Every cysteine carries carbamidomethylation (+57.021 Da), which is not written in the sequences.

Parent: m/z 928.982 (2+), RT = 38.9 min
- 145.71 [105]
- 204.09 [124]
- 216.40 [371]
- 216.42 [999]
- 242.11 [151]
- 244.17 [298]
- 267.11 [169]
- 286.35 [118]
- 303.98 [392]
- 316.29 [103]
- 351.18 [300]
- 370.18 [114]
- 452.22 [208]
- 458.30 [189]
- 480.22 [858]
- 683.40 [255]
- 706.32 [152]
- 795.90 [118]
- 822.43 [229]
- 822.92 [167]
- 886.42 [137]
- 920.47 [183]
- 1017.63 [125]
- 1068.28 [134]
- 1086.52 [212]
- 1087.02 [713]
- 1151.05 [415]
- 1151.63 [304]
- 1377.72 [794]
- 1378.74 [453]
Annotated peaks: 244.17 is y2+ +PK, 458.30 is y4+ +TL, 683.40 is y7+ +PGA, 1151.63 is y13+, 1377.72 is y15+ +PE, 822.43 is y17++ +HE, 351.18 is b3+ +VNH, 480.22 is b4+ +E, 706.32 is b6+ +PE, 452.22 is a4+, 920.47 is prec-NH3++, 267.11 is HE internal
Peptide call: VNHEPEPAGAATPGATLPK
Confidence: 0.90
Not ruled out: nothing close
Molecular formula: C81H129N23O27 | Theoretical neutral mass: 1855.9428 Da | Protein: Myc box-dependent-interacting protein 1 (BIN1, E1BNG8) | Position in protein: 313-331 | Organism: Bos taurus | Observed mass: 1855.949 Da | Order not shown by the fragments: V1-N2, P5-E6, P7-T12, P13-A15, T16-L17, P18-K19

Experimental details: Taxonomy: Bos taurus. Experimental condition: material: hypothalamic arcuate nucleus. Peptides were produced with trypsin as the protease. Instrument: Q Exactive HF, HCD.